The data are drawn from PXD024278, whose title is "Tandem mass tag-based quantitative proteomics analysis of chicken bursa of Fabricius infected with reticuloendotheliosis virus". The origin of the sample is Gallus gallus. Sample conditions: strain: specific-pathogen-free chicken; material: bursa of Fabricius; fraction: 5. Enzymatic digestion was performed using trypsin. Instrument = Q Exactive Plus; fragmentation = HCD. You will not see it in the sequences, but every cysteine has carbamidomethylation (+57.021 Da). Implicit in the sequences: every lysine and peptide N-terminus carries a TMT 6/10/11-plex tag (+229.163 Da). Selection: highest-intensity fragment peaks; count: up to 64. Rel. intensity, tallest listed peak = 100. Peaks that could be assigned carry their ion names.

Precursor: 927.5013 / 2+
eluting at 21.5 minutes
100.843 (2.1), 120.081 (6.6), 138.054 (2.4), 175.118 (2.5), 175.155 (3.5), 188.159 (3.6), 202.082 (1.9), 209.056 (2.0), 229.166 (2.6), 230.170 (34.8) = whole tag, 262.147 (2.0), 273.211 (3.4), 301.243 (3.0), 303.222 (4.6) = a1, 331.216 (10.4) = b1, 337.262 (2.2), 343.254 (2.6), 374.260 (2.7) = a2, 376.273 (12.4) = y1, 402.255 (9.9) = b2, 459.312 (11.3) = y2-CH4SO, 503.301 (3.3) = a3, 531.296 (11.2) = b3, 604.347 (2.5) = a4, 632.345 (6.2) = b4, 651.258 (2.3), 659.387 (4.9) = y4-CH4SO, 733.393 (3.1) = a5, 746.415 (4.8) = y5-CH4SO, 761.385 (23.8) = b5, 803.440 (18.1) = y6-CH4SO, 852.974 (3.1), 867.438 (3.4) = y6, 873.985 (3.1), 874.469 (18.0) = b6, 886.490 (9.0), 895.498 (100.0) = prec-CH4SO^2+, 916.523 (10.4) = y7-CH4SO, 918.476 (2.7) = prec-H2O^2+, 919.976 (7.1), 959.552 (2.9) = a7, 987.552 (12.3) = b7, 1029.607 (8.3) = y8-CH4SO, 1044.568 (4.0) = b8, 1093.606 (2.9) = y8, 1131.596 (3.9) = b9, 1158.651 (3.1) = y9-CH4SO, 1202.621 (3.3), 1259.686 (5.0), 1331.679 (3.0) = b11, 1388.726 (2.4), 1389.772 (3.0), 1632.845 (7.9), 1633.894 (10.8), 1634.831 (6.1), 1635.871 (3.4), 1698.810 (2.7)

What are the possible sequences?
TAETEILGSAEM[+15.9949]K - secure

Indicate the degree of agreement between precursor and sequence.
The theoretical value, m/z 927.5002, yields a relative error of +1.2 ppm.

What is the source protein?
Family with sequence similarity 129 member A (FAM129A, A0A8V0YCB0), residues 813 to 825; the same sequence is also encoded elsewhere (other genes: 1).